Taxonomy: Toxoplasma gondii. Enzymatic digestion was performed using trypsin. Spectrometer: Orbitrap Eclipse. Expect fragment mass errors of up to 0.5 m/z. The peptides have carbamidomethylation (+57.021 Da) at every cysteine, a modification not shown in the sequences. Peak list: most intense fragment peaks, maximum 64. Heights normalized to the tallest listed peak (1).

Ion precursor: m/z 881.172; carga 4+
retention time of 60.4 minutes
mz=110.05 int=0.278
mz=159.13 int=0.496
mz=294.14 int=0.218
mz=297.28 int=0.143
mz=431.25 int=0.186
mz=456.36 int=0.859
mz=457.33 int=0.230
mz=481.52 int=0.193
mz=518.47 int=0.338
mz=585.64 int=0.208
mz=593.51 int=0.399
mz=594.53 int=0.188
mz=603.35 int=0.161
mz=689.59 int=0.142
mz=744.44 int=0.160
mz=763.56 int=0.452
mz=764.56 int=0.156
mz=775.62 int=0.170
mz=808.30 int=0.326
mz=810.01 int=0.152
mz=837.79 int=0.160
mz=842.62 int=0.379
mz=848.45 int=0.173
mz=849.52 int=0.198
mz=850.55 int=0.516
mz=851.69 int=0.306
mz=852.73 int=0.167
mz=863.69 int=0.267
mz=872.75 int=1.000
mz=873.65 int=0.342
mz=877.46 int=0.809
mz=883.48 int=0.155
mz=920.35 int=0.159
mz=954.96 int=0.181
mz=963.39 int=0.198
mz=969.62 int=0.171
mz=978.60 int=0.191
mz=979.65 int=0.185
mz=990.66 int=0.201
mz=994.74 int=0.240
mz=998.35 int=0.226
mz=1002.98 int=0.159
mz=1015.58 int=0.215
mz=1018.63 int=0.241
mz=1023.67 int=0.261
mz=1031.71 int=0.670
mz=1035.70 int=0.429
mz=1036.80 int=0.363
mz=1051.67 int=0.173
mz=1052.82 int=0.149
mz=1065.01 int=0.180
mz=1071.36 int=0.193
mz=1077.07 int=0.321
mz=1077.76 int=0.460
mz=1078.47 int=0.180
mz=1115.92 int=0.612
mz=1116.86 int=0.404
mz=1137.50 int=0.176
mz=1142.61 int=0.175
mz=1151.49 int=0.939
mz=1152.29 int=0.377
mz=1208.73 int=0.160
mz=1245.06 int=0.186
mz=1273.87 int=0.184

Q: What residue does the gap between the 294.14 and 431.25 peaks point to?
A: The spacing of 137.11 matches histidine (H), whose residue mass is 137.06.

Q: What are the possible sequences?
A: VGHHSTSDDSFQYRPSGELEAWGQSGIHPIAR
ID confidence: 99%

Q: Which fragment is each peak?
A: 1151.49 b(21)^2, 456.36 y(4), 1115.92 b(20)^2, 850.55 y(8), 159.13 imm(W), 763.56 y(7), 1035.70 y(10), 593.51 y(5), 518.47 b(5) or y(10)^2, 1077.07 y(29)^3, 851.69 y(8) iso1, 110.05 imm(H), 1023.67 b(10), 1018.63 y(10)-NH3, 994.74 b(18)^2, 457.33 y(4) iso1, 294.14 b(3), 978.60 y(9), 594.53 y(5) iso1, 431.25 b(4), 744.44 b(20)^3, 764.56 y(7) iso1, 297.28 y(5)^2